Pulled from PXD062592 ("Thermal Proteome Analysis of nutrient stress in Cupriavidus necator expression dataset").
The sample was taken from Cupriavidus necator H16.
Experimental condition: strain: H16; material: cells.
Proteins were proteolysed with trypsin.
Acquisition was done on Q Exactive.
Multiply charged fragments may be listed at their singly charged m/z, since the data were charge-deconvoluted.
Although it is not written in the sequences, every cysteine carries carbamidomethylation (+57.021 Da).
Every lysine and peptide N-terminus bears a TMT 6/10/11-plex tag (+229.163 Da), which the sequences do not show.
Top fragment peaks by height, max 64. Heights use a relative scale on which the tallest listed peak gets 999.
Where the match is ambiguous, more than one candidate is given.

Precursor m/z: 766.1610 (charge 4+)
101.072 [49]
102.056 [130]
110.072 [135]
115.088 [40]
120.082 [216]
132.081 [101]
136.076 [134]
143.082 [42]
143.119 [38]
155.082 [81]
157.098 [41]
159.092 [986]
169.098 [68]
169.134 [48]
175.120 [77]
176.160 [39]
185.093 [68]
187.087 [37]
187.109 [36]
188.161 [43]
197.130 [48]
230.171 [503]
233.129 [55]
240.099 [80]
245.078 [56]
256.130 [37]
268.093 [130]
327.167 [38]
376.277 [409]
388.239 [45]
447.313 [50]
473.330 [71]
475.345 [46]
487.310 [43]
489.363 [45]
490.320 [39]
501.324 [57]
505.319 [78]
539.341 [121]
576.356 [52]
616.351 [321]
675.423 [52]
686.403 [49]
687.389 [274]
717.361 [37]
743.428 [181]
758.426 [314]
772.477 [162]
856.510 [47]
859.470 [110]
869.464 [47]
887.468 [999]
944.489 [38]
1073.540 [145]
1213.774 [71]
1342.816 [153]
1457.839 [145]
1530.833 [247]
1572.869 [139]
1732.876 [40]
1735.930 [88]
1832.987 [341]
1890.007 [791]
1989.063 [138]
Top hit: GTIDAAEWVGPYDDEKLGFYK
Confidence: 0.99
Formula: C134[13C]12H216N27[15N]3O41; Error: +3.1 ppm; Intensity explained: 79%; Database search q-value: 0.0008; From protein: ABC transporter substrate-binding protein (H16_A3688, Q0K5H6); Precursor neutral mass: 3060.615 Da; Order taken from the database: G1-T2
Annotated peaks: {"imm E": 102.056, "internal AA-CO": 115.088, "imm F": 120.082, "imm Y": 136.076, "internal AA": 143.082, "internal GP": 155.082, "internal VG": 157.098, "imm W": 159.092, "tag ion": 230.171, "internal DE": 245.078, "y1": 376.277, "b2": 388.239, "a3": 473.330, "internal EK": 487.310, "b3": 501.324, "y2": 539.341, "b4": 616.351, "y3": 686.403, "b5": 687.389, "internal DDEK": 717.361, "y4": 743.428, "b6": 758.426, "y5": 856.510, "y10-H2O^2": 859.470, "b7-H2O": 869.464, "b7": 887.468, "b8": 1073.540, "y6": 1213.774, "y7": 1342.816, "y8": 1457.839, "y9": 1572.869, "y10": 1735.930, "y11": 1832.987, "y12": 1890.007, "y13": 1989.063}